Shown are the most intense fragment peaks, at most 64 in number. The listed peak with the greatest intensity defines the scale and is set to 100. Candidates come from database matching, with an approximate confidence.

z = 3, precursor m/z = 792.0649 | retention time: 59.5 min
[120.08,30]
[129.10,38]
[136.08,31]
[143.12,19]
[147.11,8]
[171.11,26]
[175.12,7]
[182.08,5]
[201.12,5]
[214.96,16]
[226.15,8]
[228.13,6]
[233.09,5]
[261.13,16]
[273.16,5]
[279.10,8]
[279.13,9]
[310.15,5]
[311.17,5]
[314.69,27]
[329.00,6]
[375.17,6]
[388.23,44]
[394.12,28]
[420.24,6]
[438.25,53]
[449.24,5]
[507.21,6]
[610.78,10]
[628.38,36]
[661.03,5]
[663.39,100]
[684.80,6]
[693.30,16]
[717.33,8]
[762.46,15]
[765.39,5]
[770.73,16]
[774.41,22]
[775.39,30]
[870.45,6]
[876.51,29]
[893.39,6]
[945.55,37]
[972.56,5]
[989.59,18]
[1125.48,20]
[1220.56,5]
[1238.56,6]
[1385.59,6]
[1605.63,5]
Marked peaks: 147.11 y1, 438.25 y4, 663.39 y6, 762.46 y7, 876.51 y8, 989.59 y9, 661.03 y17³⁺, 279.10 b2, 394.12 b3, 507.21 b4, 893.39 b7, 1125.48 b9, 1238.56 b10, 1385.59 b11, 693.30 b11²⁺, 129.10 y1-H2O, 420.24 y4-H2O, 972.56 y9-NH3, 1220.56 b10-H2O, 610.78 b10-H2O²⁺, 770.73 parent-CH4SO³⁺, 226.15 int(PK), 228.13 int(LN), 261.13 int(LM[+15.9949]), 311.17 int(NVP), 375.17 int(M[+15.9949]LN), 136.08 imm Y
Best match: YDDLKEEMTLM[+15.9949]LNVPKPGHK
Est. probability: 98%
Modified residues: oxidation on M11; Chemical formula: C104H168N26O33S2; Monoisotopic mass: 2373.1709 Da; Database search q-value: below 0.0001; From protein: Unconventional myosin-Va (Myo5a, Q99104); Location: 1092-1111; Neutral mass: 2373.173 Da

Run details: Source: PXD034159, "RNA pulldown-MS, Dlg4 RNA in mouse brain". The sample was taken from Mus musculus. Recorded for this sample: material: brain lysate; extract: RNA pulldown eluate (biotin elution). Digest: trypsin. MS instrument: Q Exactive HF.